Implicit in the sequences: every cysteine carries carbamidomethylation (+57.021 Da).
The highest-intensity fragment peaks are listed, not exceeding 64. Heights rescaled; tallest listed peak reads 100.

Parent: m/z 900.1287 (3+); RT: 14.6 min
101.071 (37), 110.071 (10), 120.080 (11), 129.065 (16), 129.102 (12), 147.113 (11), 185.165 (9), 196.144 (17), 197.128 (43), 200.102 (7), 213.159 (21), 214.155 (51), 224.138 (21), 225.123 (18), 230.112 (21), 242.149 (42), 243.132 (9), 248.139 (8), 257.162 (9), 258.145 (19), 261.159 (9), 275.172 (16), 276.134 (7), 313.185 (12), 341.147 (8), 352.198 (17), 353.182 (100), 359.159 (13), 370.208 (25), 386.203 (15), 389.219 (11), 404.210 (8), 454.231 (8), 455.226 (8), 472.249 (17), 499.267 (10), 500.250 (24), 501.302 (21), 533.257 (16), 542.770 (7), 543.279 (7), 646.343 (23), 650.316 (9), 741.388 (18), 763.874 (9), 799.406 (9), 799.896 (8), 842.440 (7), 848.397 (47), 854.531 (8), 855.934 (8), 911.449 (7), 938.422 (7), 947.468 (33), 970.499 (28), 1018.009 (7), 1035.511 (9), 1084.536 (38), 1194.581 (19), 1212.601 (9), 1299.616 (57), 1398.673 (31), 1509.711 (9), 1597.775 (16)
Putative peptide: QLQFLETQLAQVSQHVSDLEEQK
P(correct): 99%
Molecular formula: C117H188N32O41
Theoretical neutral mass: 2697.3610 Da
Precursor error: +1.2 ppm
Share of listed intensity explained: 83%
Cleavages seen: 17 of 22
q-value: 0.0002
Residues the ladder does not order: Q1-L2, F4-E6, T7-Q8, S17-D18
Peak assignments: 353.182 = b3-NH3+ | 1299.616 = y11+ | 214.155 = a2+ | 848.397 = y7+ | 242.149 = b2+ | 1084.536 = y9+ | 101.071 = a1+ | 947.468 = y8+ | 1398.673 = y12+ | 970.499 = y17++ | 370.208 = b3+ | 500.250 = b4-NH3+ | 646.343 = y5+ | 230.112 = internal TQ | 224.138 = b2-H2O+ | 1194.581 = y10-H2O+ | 258.145 = y2-NH3+ | 741.388 = b6-H2O+ | 225.123 = b2-NH3+ | 352.198 = b3-H2O+ | 275.172 = y2+ | 1597.775 = y14+ | 533.257 = y4+ | 386.203 = y3-H2O+ | 359.159 = internal ETQ | 129.102 = y1-H2O+ | 313.185 = internal QLA | 120.080 = F immonium | 389.219 = internal LQF | 147.113 = y1+ | 499.267 = b4-H2O+ | 110.071 = H immonium | 799.406 = y14++ | 1509.711 = y13-NH3+ | 763.874 = y13++ | 243.132 = internal LE | 650.316 = y11++ | 261.159 = internal FL | 257.162 = y2-H2O+ | 1212.601 = y10+ | 341.147 = internal ETQ-H2O | 855.934 = y15++ | 248.139 = internal QF-CO | 404.210 = y3+ | 1018.009 = b18-H2O++ | 842.440 = b7-H2O+ | 276.134 = internal QF | 542.770 = y9++ | 911.449 = y16-NH3++ | 200.102 = internal AQ

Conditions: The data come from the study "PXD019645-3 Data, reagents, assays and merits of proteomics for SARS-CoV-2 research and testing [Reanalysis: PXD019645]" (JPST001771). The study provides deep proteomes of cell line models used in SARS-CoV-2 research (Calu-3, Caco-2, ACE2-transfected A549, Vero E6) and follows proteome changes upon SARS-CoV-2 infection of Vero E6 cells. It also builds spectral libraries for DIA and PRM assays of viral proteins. The sample: material: cells. The proteins had been digested by trypsin. Which instrument? Orbitrap Fusion Lumos.